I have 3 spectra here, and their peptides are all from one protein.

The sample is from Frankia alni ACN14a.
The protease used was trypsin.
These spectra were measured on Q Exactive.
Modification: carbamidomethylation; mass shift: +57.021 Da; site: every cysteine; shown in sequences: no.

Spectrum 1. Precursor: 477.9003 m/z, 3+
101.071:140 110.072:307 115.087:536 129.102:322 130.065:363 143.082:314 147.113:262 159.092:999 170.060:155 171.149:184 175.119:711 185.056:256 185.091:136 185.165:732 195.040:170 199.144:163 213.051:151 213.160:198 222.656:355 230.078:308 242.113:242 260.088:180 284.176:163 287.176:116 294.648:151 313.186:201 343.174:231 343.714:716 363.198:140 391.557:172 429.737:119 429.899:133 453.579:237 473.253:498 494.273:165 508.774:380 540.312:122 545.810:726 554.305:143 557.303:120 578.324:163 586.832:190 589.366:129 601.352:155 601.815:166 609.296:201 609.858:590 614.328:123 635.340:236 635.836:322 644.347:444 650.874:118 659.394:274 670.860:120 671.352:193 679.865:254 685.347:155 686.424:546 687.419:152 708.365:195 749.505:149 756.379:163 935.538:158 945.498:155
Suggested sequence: DNWASGDPSKQVK (0.99)
Ions assigned: [(101.07, "Imm-Q"), (129.10, "y1-H2O"), (147.11, "y1"), (159.09, "Imm-W"), (213.05, "b2-NH3"), (230.08, "b2"), (260.09, "internal SGD"), (313.19, "internal PSK"), (343.71, "y6^2"), (429.74, "y8^2"), (473.25, "y9^2"), (508.77, "y10^2"), (540.31, "internal PSKQV"), (589.37, "y5"), (601.82, "y11^2"), (686.42, "y6"), (945.50, "y9")]

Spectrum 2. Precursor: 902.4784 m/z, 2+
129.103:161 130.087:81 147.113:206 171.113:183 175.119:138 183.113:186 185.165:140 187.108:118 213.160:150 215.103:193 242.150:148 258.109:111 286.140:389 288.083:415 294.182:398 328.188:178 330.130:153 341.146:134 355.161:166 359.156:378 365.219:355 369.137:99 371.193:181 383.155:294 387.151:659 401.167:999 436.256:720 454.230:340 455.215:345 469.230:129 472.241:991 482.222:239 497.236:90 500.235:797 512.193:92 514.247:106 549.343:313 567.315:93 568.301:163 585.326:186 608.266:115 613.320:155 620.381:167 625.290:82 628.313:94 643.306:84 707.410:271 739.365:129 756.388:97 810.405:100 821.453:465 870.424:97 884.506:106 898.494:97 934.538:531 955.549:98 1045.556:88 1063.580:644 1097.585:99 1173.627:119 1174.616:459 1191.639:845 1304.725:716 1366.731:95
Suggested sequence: LGDDVIQELNSAIAAFK (0.99)
Ions assigned: [(129.10, "y1-H2O"), (130.09, "y1-NH3"), (147.11, "y1"), (171.11, "b2"), (185.17, "internal VI-CO"), (187.11, "internal DV-CO"), (213.16, "internal VI"), (215.10, "internal DV"), (242.15, "internal IQ"), (258.11, "internal QE"), (286.14, "b3"), (288.08, "internal GDD"), (294.18, "y2"), (328.19, "internal DVI"), (330.13, "internal DDV"), (365.22, "y3"), (371.19, "internal IQE"), (383.16, "b4-H2O"), (387.15, "internal GDDV"), (401.17, "b4"), (436.26, "y4"), (472.24, "a5"), (482.22, "b5-H2O"), (500.24, "b5"), (549.34, "y5"), (585.33, "a6"), (613.32, "b6"), (620.38, "y6"), (707.41, "y7"), (821.45, "y8"), (870.42, "b8"), (934.54, "y9"), (1063.58, "y10"), (1173.63, "y11-H2O"), (1174.62, "y11-NH3"), (1191.64, "y11"), (1304.73, "y12")]

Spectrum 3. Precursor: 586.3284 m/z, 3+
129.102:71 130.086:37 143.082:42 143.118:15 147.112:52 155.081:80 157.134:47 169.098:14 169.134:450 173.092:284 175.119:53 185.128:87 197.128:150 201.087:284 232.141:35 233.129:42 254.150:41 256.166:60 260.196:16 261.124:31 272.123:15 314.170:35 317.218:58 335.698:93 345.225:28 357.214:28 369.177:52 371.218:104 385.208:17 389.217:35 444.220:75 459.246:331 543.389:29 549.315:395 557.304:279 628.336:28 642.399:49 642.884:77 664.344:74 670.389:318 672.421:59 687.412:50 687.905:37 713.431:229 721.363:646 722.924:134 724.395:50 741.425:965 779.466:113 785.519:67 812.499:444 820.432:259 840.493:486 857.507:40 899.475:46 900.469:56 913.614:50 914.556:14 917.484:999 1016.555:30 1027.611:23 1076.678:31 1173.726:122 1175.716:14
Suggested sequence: RTGEILAVPVGDGFLGR (0.99)
Ions assigned: [(157.13, "internal LA-CO"), (169.13, "internal VP-CO"), (175.12, "y1"), (185.13, "internal LA"), (197.13, "internal VP"), (232.14, "y2"), (254.15, "internal PVG"), (272.12, "internal VGD"), (335.70, "b6^2"), (345.23, "y3"), (369.18, "internal PVGD"), (371.22, "b7^2"), (444.22, "b4"), (459.25, "y9^2"), (549.32, "y5"), (557.30, "b5"), (664.34, "y6"), (670.39, "b6"), (713.43, "a7"), (721.36, "y7"), (724.40, "b7-NH3"), (741.43, "b7"), (812.50, "a8"), (820.43, "y8"), (840.49, "b8"), (899.48, "y9-H2O"), (917.48, "y9"), (1016.56, "y10")]
Likely interfering peptide: AELAAEPYKIELIGLK/3 at m/z 586.67, with y1 147.11, b2 201.09, y2 260.20, b3 314.17, y3 317.22, b4 385.21, y5 543.39, y7 785.52, y8 913.61, y9 1076.68, y10 1173.73

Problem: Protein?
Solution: ATP synthase subunit alpha (atpA, Q0RDB2).

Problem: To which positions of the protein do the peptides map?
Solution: RTGEILAVPVGDGFLGR (94-110), DNWASGDPSKQVK (192-204), LGDDVIQELNSAIAAFK (493-509).

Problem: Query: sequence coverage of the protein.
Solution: That is 47 of 552 residues, so 9%.